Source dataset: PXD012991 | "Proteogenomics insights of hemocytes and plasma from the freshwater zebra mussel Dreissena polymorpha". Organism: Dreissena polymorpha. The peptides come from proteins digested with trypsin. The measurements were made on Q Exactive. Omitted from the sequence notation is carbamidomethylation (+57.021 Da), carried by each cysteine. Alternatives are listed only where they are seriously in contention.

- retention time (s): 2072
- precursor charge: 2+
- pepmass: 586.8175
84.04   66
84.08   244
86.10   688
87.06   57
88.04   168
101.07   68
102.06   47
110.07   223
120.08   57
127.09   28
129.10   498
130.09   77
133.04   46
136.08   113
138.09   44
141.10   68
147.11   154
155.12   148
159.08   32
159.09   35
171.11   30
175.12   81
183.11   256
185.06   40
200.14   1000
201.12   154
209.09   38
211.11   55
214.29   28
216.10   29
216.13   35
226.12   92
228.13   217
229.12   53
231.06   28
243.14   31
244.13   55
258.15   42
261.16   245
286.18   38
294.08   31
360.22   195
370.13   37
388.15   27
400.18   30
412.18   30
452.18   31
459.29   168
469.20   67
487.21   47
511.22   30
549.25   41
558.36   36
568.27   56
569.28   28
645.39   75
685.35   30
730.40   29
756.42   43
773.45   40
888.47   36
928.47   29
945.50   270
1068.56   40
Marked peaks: y1 (147.11); y2 (261.16); y3 (360.22); y4 (459.29); y5 (558.36); y6 (645.39); y7 (773.45); y8 (888.47); y9 (945.50); b2 (228.13); b4 (400.18); y1-H2O (129.10); y1-NH3 (130.09); y2-H2O (243.14); y2-NH3 (244.13); y7-NH3 (756.42); y9-NH3 (928.47); b2-NH3 (211.11); b5-NH3 (511.22); a1 (87.06); a2 (200.14); int. LG (171.11); int. SVV (286.18); int. GDQS (388.15); immonium Q-NH3 (84.04); immonium K-NH3 (84.08); immonium L/I (86.10); immonium D (88.04); immonium Q (101.07)
Ranked matches:
* NLGDQSVVVNK (99%)
Formula: C49H85N15O18 | Calculated monoisotopic mass: 1171.6197 Da | Mass error: +0.6 ppm | Backbone bonds with an ion: 9 of 10 | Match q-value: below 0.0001 | Source protein: Dolichyl-diphosphooligosaccharide--protein glycosyltransferase subunit 2 (DPMN_069810, A0A9D3YZQ2) | Residues whose order the peaks leave open: N1-L2